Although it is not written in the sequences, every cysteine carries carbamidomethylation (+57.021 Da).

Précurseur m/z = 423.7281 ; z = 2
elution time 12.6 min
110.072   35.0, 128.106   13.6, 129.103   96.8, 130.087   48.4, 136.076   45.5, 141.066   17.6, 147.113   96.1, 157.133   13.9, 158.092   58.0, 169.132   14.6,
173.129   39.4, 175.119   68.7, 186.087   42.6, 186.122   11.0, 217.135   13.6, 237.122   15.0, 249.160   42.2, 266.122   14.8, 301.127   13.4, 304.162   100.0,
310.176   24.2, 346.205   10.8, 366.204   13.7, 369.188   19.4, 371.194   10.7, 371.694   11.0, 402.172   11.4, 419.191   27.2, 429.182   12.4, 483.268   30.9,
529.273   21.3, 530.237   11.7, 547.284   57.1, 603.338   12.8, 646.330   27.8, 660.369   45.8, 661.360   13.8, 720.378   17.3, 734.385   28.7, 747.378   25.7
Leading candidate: VTYHQAK
Confidence: secure, 99%
Chemical formula: C38H59N11O11 | Monoisotopic mass: 845.4396 Da | Explained intensity: 38% | Cleavages seen: 5 of 6 | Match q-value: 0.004 | Neutral mass: 845.442 Da | Residues the ladder does not order: Q5-A6
Assignments: 147.113 y1 | 346.205 y3 | 483.268 y4 | 646.330 y5 | 747.378 y6 | 129.103 y1-H2O | 130.087 y1-NH3 | 173.129 a2 | 530.237 TYHQ internal | 110.072 H immonium | 136.076 Y immonium

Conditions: Taxonomy: Bacillus amyloliquefaciens. The proteins underwent trypsin digestion. These spectra were measured on Q Exactive.